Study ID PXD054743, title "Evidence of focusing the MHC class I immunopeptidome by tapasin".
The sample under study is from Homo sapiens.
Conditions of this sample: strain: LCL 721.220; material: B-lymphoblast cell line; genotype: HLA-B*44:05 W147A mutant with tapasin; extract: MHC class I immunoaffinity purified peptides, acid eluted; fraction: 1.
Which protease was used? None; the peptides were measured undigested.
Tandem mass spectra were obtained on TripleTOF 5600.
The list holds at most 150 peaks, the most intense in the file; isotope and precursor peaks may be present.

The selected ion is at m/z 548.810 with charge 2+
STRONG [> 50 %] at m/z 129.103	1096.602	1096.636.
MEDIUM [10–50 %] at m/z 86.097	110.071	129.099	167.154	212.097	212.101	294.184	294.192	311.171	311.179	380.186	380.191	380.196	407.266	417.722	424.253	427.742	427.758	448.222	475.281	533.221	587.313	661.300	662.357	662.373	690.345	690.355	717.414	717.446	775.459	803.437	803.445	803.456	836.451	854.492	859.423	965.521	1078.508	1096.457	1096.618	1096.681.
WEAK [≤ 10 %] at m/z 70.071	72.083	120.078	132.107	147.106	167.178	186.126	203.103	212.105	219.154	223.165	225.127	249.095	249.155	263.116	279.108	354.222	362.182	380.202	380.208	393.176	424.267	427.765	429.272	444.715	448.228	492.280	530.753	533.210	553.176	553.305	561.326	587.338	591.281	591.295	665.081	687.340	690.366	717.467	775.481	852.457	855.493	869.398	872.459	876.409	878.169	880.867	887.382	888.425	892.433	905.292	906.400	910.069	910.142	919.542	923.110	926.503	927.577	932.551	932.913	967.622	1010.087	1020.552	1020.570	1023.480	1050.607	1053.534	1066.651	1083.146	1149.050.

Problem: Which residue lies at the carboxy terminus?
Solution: That is phenylalanine (F).

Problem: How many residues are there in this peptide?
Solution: Length: 9 residues.

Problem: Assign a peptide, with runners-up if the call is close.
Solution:
* LEHPNVLKF (confidence 0.98)

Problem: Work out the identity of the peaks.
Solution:
imm(V): 72.08
imm(L/I): 86.10
imm(H): 110.07
imm(F): 120.08
b2-H2O: 225.13
y2: 294.18
b3-H2O: 362.18
b3: 380.19
y3: 407.27
y7²⁺: 427.74
y8²⁺: 492.28
b5: 591.30
b6: 690.36
b7: 803.45
y7: 854.49
y7 M+1: 855.49
y8-H2O: 965.52
p: 1096.62

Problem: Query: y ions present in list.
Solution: y2, y3, y7 and y8.